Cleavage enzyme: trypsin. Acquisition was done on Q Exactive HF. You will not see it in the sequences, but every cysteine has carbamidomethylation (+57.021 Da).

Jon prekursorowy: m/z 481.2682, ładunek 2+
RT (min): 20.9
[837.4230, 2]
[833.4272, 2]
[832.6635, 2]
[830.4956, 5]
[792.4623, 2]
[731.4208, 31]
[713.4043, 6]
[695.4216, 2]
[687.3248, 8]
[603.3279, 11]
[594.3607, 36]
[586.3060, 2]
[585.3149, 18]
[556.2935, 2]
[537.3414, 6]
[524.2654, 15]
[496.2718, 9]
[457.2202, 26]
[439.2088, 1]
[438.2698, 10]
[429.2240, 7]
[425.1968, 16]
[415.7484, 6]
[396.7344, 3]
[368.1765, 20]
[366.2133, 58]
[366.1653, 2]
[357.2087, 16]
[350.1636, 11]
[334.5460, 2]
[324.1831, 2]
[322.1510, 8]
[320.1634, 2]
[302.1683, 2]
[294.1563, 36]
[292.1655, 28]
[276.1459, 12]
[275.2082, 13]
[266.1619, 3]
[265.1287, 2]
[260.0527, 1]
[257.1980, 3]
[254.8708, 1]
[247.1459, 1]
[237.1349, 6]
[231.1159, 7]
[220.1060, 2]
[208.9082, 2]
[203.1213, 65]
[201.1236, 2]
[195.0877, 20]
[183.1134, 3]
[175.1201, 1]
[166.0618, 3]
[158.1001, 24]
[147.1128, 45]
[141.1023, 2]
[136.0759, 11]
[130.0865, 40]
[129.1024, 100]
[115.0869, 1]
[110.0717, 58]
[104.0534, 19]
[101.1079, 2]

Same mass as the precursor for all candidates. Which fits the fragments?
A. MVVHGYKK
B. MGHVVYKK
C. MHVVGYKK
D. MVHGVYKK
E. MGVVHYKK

D

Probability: 0.99
Assigned peaks:
y1-18: 129.1024
a2: 203.1213
y6(2+): 366.2133
Imm-H: 110.0717
y1: 147.1128
y1-17: 130.0865
internal VHG: 294.1563
y5: 594.3607
y6: 731.4208
internal YK: 292.1655
internal HGVY: 457.2202
internal HG: 195.0877
b3: 368.1765
Imm-M: 104.0534
b4: 425.1968
b5: 524.2654
y2: 275.2082
b3-18: 350.1636
Imm-Y: 136.0759
y3: 438.2698
a5: 496.2718
b6: 687.3248
b2: 231.1159
y4: 537.3414
y7(2+): 415.7484
internal VH: 237.1349
y7: 830.4956
y2-18: 257.1980
internal GVY: 320.1634
Imm-K: 101.1079